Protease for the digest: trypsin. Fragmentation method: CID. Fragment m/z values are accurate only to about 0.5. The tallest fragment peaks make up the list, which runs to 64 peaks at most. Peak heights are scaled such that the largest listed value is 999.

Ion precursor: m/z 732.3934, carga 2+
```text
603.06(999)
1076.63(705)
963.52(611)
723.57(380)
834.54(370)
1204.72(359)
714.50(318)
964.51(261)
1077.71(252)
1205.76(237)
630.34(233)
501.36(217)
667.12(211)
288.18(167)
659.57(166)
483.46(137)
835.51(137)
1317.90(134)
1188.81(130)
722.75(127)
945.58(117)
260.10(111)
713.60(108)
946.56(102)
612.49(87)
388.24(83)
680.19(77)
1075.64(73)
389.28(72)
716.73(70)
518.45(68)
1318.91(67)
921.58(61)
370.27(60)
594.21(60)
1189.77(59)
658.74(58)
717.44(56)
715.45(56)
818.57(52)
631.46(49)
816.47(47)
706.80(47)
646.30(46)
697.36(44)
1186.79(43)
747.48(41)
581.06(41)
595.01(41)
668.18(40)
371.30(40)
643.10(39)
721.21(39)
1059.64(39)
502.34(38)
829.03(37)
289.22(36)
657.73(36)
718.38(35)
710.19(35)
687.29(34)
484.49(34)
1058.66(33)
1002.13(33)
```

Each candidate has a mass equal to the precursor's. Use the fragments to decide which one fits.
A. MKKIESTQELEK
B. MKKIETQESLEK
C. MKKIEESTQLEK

MKKIESTQELEK (A). Matches among the b and y ions: 22 for A, 16 for B and 16 for C.

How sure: 0.99
Fragment annotation: b2 (260.10), b3-18 (370.27), b3 (388.24), y3 (389.28), b4-18 (483.46), b4 (501.36), b4+i (502.34), y4 (518.45), y10^2 (603.06), b5-18 (612.49), b5 (630.34), b5+i (631.46), y5 (646.30), b11^2 (659.57), y11^2 (667.12), b6 (717.44), parent-18^2 (723.57), y6 (747.48), y7-18 (816.47), b7 (818.57), y7 (834.54), y7+i (835.51), y8-18 (945.58), y8 (963.52), y8+i (964.51), y9-17 (1059.64), b9 (1075.64), y9 (1076.63), y9+i (1077.71), y10-18 (1186.79), b10 (1188.81), b10+i (1189.77), y10 (1204.72), y10+i (1205.76), b11 (1317.90), b11+i (1318.91)